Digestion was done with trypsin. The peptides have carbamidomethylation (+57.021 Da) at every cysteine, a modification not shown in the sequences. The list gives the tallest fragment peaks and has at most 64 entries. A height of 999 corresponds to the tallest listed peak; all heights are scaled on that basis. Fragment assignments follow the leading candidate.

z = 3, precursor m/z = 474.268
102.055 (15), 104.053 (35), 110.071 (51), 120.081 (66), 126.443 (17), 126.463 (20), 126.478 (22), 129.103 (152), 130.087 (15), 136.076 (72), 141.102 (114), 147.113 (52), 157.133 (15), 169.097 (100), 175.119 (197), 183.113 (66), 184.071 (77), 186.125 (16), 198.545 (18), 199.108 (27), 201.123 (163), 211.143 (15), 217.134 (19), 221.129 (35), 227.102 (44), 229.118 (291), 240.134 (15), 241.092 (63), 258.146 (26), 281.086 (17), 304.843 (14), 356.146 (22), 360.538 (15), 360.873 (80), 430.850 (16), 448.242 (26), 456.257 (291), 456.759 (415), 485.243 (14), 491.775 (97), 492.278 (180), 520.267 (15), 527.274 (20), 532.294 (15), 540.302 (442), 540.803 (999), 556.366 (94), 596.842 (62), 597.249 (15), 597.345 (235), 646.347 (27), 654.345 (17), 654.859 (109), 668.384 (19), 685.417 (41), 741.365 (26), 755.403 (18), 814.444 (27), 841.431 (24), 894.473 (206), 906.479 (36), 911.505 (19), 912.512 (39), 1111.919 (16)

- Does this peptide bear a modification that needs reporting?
  No, nothing to report.

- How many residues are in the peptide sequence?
  Its length is 12 residues.

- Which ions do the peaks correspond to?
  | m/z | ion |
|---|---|
| 102.055 | imm(E) |
| 175.119 | y1 |
| 201.123 | a2 |
| 229.118 | b2 |
| 356.146 | internal PEE |
| 360.538 | y9+++ |
| 456.257 | y7++ |
| 491.775 | y8++ |
| 492.278 | b5-H2O |
| 540.302 | y9++ |
| 556.366 | y4 |
| 596.842 | y10++ |
| 668.384 | y5-NH3 |
| 685.417 | y5 |
| 894.473 | y7-NH3 |
| 911.505 | y7 |

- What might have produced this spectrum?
  * LDLPAPEEKPRR 99%